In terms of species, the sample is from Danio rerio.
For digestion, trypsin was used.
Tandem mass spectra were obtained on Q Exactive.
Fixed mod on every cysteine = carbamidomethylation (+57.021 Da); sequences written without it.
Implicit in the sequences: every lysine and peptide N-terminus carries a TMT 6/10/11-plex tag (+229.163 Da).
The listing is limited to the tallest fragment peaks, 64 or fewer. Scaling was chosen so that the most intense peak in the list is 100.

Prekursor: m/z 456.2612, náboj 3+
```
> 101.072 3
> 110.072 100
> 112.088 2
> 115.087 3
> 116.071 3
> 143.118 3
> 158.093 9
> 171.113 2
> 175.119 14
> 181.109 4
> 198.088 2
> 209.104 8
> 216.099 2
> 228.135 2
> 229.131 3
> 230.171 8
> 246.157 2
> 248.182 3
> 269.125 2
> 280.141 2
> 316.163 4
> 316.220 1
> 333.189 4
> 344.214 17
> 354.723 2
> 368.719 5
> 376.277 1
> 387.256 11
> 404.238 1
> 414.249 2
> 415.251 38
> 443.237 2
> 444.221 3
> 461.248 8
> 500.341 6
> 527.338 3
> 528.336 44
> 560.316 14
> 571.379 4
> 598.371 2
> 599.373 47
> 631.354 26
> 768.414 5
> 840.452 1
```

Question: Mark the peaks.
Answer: 101.072 = Q immonium; 110.072 = H immonium; 112.088 = R-17 immonium; 143.118 = int(AV-28); 158.093 = y1-17; 171.113 = int(AV); 175.119 = y1; 181.109 = int(AH-28); 198.088 = int(QS-18); 209.104 = int(AH); 216.099 = int(QS); 228.135 = int(VQ); 229.131 = y2-17; 230.171 = intact tag; 246.157 = y2; 280.141 = int(AHA); 316.163 = y3-17; 316.220 = a1; 333.189 = y3; 344.214 = b1; 368.719 = b5^2; 387.256 = a2; 404.238 = b6^2; 415.251 = b2; 443.237 = y4-18; 444.221 = y4-17; 461.248 = y4; 500.341 = a3; 528.336 = b3; 560.316 = y5; 571.379 = a4; 599.373 = b4; 631.354 = y6; 768.414 = y7

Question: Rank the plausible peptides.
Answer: NALAHAVQSAR [very strong, 99%]

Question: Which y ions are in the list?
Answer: y1, y2, y3, y4, y5, y6 and y7.

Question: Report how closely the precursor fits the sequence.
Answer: Calculated m/z: 456.2633; error: -4.5 ppm.